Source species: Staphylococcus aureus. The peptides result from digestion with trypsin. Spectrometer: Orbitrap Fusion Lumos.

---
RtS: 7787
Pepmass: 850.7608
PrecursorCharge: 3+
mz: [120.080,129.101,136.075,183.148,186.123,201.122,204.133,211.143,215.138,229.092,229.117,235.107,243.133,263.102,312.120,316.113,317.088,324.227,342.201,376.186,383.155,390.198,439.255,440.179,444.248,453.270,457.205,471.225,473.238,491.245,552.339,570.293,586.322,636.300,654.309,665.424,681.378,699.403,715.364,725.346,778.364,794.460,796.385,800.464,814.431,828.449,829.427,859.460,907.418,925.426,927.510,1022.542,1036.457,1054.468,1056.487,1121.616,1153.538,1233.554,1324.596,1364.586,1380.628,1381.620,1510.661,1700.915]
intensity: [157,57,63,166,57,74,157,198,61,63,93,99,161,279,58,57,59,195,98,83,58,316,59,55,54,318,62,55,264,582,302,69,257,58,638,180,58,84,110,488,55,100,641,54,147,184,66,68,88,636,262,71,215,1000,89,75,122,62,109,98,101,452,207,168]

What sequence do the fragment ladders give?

The neutral mass is 2549.261 Da for the 3+ precursor at m/z 850.7608.

The y ions, taken from the C-terminus, build up from water plus a proton (19.018):
y2 204.133: +185.115 = a gap that fits G + K (order open)
y(n) 390.198: +186.065 = a gap that fits W, or A + D, or E + G (order open)
y(n) 491.245: +101.047 = T
y(n) 654.309: +163.064 = Y
y(n) 725.346: +71.037 = A
y(n) 796.385: +71.039 = A
y(n) 925.426: +129.041 = E
y(n) 1054.468: +129.042 = E
y(n) 1153.538: +99.070 = V
y(n) 1324.596: +171.058 = a gap that fits G + N (order open)
y(n) 1381.620: +57.024 = G
y(n) 1510.661: +129.041 = E
Beyond the last y ion, up to the whole peptide (MH+): 1039.61 = a gap, left open

b fragments, read from the N-terminus, starting with one proton (1.007):
b2 263.102: +262.095 = a gap that fits D + F, or M + M (order open)
b3 376.186: +113.084 = L/I
b4 473.238: +97.052 = P
b5 586.322: +113.084 = L/I
b6 699.403: +113.081 = L/I
b7 828.449: +129.046 = E
b8 927.510: +99.061 = V

From b 927.510, y 1510.661 and the neutral mass: 113.10 = L/I

From these steps alone: [262.095]LPLLEVLEG[171.058]VEEAAYT[186.065][185.115]. L = Leu or Ile.

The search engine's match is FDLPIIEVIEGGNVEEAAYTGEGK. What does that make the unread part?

262.095 Da is FD, whose residues add up to 262.095.
171.058 Da is GN, whose residues add up to 171.064.
186.065 Da is GE, whose residues add up to 186.064.
185.115 Da is GK, whose residues add up to 185.116.
Peptide mass: 2549.254 Da (calculated).

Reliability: almost certain, 99%
Peak assignments:
ion	m/z
y10	1054.47
y8	796.39
y6	654.31
y9	925.43
y5	491.25
y7	725.35
y14	1381.62
int. PIIE	453.27
y4	390.20
int. PIIEV	552.34
b2	263.10
b4	473.24
b8	927.51
b5	586.32
y10-H2O	1036.46
y15	1510.66
int. LP	211.14
int. LPI	324.23
b7	828.45
int. PIIEVI	665.42
int. LP-CO	183.15
int. IE	243.13
F immonium	120.08
y2	204.13
y11	1153.54
y13	1324.60
a2	235.11
y14-NH3	1364.59
int. IEV	342.20
int. DL	229.12
y9-H2O	907.42
b6	699.40
b3	376.19
int. DL-CO	201.12
int. GGN	229.09
Y immonium	136.08
int. IE-CO	215.14
int. DLPI	439.26
y6-H2O	636.30
y1-H2O	129.10
y2-H2O	186.12
y8-H2O	778.36